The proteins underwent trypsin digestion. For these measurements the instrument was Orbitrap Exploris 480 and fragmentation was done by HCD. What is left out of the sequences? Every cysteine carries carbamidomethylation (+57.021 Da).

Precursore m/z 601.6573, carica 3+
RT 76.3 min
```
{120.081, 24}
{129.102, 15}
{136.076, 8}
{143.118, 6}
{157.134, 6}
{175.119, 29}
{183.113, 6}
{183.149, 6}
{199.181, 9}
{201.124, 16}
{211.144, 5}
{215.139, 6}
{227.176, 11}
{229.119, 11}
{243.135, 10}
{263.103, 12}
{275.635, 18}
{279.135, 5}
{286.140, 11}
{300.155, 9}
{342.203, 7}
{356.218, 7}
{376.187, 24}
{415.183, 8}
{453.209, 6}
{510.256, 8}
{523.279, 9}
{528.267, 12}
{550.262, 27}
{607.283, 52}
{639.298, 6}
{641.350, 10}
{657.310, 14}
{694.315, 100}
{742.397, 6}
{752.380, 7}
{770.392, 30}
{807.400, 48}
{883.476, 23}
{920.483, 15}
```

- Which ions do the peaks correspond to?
  - 175.119: y1
- 453.209: y3
- 550.262: y4
- 275.635: y4²⁺
- 607.283: y5
- 694.315: y6
- 807.400: y7
- 920.483: y8
- 229.119: b2
- 286.140: b3
- 528.267: b5
- 641.350: b6
- 770.392: b7
- 883.476: b8
- 510.256: b5-H2O
- 752.380: b7-H2O
- 201.124: a2
- 742.397: a7
- 199.181: int. IL-CO
- 215.139: int. LE-CO
- 227.176: int. IL
- 243.135: int. LE
- 300.155: int. GLE
- 356.218: int. LEL
- 415.183: int. DGLE
- 136.076: Imm-Y

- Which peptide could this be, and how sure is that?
  LDGLELEILLSGPYDR
Posterior probability: 99%

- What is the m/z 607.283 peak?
  The peak at m/z 607.283 is the ion y5, which here means the last 5 residues (GPYDR), charge 1+.

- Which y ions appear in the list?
  y1, y3, y4, y5, y6, y7 and y8.

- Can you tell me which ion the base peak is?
  m/z 694.315 is due to y6, that is, the last 6 residues (SGPYDR), charge 1+.

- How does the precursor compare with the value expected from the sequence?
  That is an error of +2.2 ppm, since the calculated m/z is 601.6560.